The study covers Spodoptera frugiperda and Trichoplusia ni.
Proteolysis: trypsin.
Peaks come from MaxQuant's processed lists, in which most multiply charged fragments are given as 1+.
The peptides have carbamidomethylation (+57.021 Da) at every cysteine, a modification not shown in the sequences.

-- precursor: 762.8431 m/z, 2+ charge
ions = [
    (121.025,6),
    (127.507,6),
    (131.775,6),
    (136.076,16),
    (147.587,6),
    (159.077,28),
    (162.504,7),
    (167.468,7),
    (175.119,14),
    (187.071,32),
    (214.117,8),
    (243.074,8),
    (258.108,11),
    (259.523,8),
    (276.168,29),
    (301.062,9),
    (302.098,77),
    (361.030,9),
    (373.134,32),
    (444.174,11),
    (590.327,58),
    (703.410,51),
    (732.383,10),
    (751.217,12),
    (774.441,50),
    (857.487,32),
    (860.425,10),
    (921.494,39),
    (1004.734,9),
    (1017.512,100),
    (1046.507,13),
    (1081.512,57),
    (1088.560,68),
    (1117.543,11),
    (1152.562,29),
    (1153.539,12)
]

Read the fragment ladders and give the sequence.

Since the precursor at m/z 762.8431 has charge 2+, its neutral mass is 1523.672 Da.

y ions read from the C-terminal end; the starting point is water plus a proton (19.018):
y1 175.119: +156.101 = R
y2 276.168: +101.049 = T
y ion 590.327: +314.159 = tentatively K + W, order unknown
y ion 703.410: +113.083 = L/I
y ion 774.441: +71.031 = A
y ion 921.494: +147.053 = M(+15.99)
y ion 1081.512: +160.018 = C(+57.02)
y ion 1152.562: +71.050 = A
Delta mass, final y ion to intact peptide (MH+): 372.12 = a stretch of undetermined residues

b series read N-terminus first; origin at a proton (1.007):
b ion 187.071: +186.064 = tentatively W, or A + D, or E + G, order unknown
b ion 302.098: +115.027 = D
b ion 373.134: +71.036 = A
b ion 444.174: +71.040 = A

Together the steps give (186.064 Da)DAACM[+15.9949]AL(314.159 Da)TR, with each open stretch written as its mass. L = Leu or Ile.

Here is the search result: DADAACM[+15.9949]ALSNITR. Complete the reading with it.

186.064 = DA (calculated 186.064)
314.159 = SNI (calculated 314.159)
Calculated mass 1523.671 Da; observed 1523.672 Da.

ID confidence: 99%
Matched peaks:
mz,ion
175.119,y1
276.168,y2
590.327,y5
703.410,y6
774.441,y7
921.494,y8
1081.512,y9
1152.562,y10
187.071,b2
302.098,b3
373.134,b4
444.174,b5
857.487,y8-CH4SO
1017.512,y9-CH4SO
1088.560,y10-CH4SO
159.077,a2
258.108,internal ADA